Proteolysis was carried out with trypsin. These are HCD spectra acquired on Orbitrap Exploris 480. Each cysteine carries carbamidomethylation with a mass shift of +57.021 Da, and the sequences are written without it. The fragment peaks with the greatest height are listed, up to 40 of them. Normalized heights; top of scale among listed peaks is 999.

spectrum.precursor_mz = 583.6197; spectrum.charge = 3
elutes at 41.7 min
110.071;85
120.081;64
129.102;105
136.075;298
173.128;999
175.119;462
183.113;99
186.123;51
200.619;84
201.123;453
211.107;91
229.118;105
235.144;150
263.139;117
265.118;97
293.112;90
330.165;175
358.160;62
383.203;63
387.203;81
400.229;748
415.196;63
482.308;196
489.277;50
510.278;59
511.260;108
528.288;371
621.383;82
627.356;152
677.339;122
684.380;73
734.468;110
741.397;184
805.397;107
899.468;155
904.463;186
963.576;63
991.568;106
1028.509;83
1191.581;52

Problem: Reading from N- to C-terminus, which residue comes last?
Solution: Arginine, i.e. R.

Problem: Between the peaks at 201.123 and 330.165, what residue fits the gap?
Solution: Observed 129.042, residue mass 129.043, matched to glutamate (E).

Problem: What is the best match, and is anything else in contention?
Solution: SIEVEYEGTNVQPQR [99%]

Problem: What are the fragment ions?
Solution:
imm(Y)	136.075
a2	173.128
y1	175.119
b2-18	183.113
y3^2	200.619
b2	201.123
int EV-18	211.107
int EV	229.118
int EY-28	265.118
int EY	293.112
b3	330.165
int EVE	358.160
y3-17	383.203
y3	400.229
y4-18	510.278
y4-17	511.260
y4	528.288
y5	627.356
y6	741.397
y8	899.468
y9	1028.509
y10	1191.581